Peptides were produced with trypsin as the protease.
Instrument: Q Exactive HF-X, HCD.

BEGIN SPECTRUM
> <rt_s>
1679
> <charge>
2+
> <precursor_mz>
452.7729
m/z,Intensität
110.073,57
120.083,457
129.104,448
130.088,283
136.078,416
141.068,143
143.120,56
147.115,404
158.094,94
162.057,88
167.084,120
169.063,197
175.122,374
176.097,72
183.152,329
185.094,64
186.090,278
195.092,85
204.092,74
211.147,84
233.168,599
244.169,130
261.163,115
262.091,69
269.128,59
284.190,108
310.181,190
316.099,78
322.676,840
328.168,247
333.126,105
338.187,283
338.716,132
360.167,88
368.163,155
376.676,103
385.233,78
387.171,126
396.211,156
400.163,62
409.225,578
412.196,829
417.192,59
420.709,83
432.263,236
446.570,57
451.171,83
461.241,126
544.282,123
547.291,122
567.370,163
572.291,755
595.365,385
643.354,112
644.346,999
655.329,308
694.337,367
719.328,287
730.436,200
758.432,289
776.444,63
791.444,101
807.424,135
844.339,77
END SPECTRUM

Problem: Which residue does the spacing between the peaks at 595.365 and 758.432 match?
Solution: The separation is 163.067, consistent with tyrosine (Y) at residue mass 163.063.

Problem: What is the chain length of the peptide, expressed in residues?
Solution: 7 residues.

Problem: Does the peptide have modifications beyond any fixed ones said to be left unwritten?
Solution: No.

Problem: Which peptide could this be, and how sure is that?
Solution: LDRPIYK (0.98)

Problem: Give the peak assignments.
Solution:
| m/z | ion |
|---|---|
| 129.104 | y1-H2O |
| 136.078 | imm. Y |
| 147.115 | y1 |
| 595.365 | b5 |
| 758.432 | b6 |
| 130.088 | y1-NH3 |
| 730.436 | a6 |
| 310.181 | y2 |
| 567.370 | a5 |
| 338.716 | y5^2 |
Likely also present: ANM[Oxidation]YAYR, 2+, precursor 452.71. Ions: y1 175.122, b2 186.090, b3 333.126, y2 338.187, y3 409.225, y4 572.291, y5 719.328